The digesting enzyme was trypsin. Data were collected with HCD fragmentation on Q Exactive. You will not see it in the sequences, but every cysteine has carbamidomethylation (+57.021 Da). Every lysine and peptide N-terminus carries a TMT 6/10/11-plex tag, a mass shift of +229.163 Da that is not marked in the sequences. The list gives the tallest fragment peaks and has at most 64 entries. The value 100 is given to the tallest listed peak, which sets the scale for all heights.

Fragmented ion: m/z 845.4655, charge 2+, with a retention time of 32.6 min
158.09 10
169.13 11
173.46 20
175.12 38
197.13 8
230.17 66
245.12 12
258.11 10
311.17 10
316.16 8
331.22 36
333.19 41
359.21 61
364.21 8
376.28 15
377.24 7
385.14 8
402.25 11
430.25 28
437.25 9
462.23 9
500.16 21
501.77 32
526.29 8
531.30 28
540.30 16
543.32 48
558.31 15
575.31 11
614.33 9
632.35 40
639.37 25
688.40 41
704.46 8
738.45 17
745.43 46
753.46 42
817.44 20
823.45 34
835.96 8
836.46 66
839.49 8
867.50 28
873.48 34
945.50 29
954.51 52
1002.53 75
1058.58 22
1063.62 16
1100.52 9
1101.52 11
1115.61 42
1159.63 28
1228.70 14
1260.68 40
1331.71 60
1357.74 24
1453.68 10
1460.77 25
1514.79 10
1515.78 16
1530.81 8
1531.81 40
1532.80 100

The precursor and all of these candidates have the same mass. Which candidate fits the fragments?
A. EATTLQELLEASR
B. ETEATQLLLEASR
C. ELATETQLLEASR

Option A. The b and y ion matches total 21 for A, 11 for B and 12 for C.

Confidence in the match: 0.99
Peak labels:
158.09	y1-NH3
175.12	y1
230.17	tag ion
245.12	y2-NH3
258.11	int QE
316.16	y3-NH3
331.22	a1
333.19	y3
359.21	b1
402.25	a2
430.25	b2
462.23	y4
531.30	b3
575.31	y5
614.33	b4-H2O
632.35	b4
688.40	y6
745.43	b5
817.44	y7
836.46	precursor-H2O++
873.48	b6
945.50	y8
1002.53	b7
1058.58	y9
1115.61	b8
1159.63	y10
1228.70	b9
1260.68	y11
1331.71	y12
1357.74	b10